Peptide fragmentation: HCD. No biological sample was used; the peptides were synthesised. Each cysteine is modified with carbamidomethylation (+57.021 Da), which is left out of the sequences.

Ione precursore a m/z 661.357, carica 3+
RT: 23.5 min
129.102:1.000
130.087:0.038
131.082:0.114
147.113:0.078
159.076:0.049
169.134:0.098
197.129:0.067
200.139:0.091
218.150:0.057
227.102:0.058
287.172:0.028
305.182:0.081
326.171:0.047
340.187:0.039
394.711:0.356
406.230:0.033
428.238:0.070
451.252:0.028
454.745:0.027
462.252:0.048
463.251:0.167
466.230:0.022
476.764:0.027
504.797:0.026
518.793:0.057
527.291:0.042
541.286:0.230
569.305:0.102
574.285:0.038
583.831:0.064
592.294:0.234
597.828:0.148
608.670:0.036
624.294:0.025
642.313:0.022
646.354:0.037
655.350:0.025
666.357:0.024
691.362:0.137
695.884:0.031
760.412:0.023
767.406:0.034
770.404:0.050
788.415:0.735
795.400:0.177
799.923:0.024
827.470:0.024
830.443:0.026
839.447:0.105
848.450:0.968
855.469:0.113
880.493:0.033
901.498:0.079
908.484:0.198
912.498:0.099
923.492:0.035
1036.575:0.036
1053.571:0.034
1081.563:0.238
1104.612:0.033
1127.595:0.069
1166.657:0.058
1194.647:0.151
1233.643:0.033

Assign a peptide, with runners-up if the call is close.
{"SAKPVRSEPELPVEGTSAK": "confident, 99%"}

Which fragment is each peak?
147.113 -> y1 +K, 218.150 -> y2 +A, 305.182 -> y3 +S, 406.230 -> y4 +T, 463.251 -> y5 +G, 592.294 -> y6 +E, 691.362 -> y7 +V, 788.415 -> y8 +P, 394.711 -> y8++, 901.498 -> y9 +L, 451.252 -> y9++, 1127.595 -> y11 +PE, 799.923 -> y15++, 848.450 -> y16++ +P, 912.498 -> y17++ +K, 608.670 -> y17+++, 159.076 -> b2 +SA, 287.172 -> b3 +K, 855.469 -> b8, 428.238 -> b8++, 476.764 -> b9++ +P, 1081.563 -> b10 +E, 541.286 -> b10++, 1194.647 -> b11 +L, 597.828 -> b11++, 646.354 -> b12++ +P, 695.884 -> b13++ +V, 760.412 -> b14++ +E, 839.447 -> b16++ +GT, 129.102 -> y1-H2O, 130.087 -> y1-NH3, 200.139 -> y2-H2O, 574.285 -> y6-H2O, 770.404 -> y8-H2O, 830.443 -> b16-H2O++, 131.082 -> a2, 827.470 -> a8, 1053.571 -> a10, 1166.657 -> a11, 655.350 -> prec-H2O+++, 169.134 -> int. PV-CO, 197.129 -> int. PV, 227.102 -> int. EP, 326.171 -> int. PVE, 340.187 -> int. PEL, 569.305 -> int. PVRSE, 666.357 -> int. PVRSEP